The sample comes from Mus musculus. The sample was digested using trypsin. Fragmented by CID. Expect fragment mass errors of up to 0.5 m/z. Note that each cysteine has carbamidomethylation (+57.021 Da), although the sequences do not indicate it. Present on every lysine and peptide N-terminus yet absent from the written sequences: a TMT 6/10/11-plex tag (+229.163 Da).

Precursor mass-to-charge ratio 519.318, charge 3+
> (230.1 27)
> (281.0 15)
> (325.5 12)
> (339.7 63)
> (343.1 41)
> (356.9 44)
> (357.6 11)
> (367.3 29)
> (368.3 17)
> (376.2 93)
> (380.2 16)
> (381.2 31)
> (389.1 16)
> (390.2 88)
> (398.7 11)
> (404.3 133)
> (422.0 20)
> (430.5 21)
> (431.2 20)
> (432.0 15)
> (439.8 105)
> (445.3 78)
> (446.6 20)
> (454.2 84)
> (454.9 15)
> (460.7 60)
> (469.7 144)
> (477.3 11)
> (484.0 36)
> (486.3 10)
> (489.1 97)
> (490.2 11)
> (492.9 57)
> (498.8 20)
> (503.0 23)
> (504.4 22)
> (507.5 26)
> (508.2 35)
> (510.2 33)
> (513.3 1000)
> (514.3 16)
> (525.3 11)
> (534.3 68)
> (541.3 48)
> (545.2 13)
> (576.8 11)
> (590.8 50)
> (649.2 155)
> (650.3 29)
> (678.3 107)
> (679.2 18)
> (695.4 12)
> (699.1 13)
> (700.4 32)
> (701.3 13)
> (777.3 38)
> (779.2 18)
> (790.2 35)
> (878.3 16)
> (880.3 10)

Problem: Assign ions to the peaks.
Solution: 376.2 -> y1, 489.1 -> y2, 649.2 -> y3, 777.3 -> y4, 439.8 -> y5^2, 508.2 -> y6^2, 343.1 -> b1, 541.3 -> b3, 678.3 -> b4, 339.7 -> b4^2, 390.2 -> b5^2, 454.2 -> b6^2, 534.3 -> b7^2, 590.8 -> b8^2, 490.2 -> y2 13C, 650.3 -> y3 13C, 679.2 -> b4 13C

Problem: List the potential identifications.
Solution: IVVHTQCIK
Certainty: 0.99
Runners-up: none

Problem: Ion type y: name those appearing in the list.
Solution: y1, y2, y3, y4, y5 and y6.